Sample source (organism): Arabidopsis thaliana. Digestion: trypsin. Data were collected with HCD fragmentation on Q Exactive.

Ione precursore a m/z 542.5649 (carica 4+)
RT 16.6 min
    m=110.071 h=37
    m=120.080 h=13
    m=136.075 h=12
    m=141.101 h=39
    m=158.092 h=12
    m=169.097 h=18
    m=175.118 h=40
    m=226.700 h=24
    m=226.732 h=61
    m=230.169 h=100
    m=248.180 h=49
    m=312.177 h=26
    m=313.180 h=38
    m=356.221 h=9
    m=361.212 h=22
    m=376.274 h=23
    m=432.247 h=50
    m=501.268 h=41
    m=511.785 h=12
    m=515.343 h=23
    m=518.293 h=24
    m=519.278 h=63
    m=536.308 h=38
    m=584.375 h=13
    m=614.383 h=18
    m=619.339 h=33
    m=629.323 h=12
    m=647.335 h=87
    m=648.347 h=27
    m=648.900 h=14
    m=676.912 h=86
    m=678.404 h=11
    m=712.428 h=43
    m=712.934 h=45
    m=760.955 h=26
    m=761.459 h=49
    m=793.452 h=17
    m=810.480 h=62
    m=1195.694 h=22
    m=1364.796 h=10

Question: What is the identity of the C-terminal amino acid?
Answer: It is arginine (R).

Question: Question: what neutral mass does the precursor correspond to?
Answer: From (m/z − 1.00728) × 4 we get 2166.230 Da.

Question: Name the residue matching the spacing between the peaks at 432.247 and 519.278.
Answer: Delta = 87.031; match: serine (S) (residue mass 87.032).

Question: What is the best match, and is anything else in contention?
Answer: (tmt)-MASQPAGGAK(tmt)PPTVQIR
Posterior probability: 99%

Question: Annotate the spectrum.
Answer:
230.169: cleaved tag
647.335: b4+
676.912: y11++
519.278: b3+
810.480: y7+
432.247: b2+
712.934: y12++ M+1
712.428: y12++
501.268: b3-H2O+
175.118: y1+
141.101: internal-PA-CO
619.339: a4+
648.347: b4+ M+1
760.955: y13++
361.212: b1+
169.097: internal-PA
793.452: y7-NH3+
584.375: y8++
158.092: y1-NH3+
629.323: b4-H2O+

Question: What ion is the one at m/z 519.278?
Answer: Assignment for m/z 519.278: b3+, i.e. the first 3 residues (MAS), charge 1+.

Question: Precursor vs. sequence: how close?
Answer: Computed m/z 542.5660, giving -2.0 ppm error.

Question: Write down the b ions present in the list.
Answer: b1, b2, b3 and b4.

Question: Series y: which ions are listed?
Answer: y1, y7, y8, y11, y12 and y13.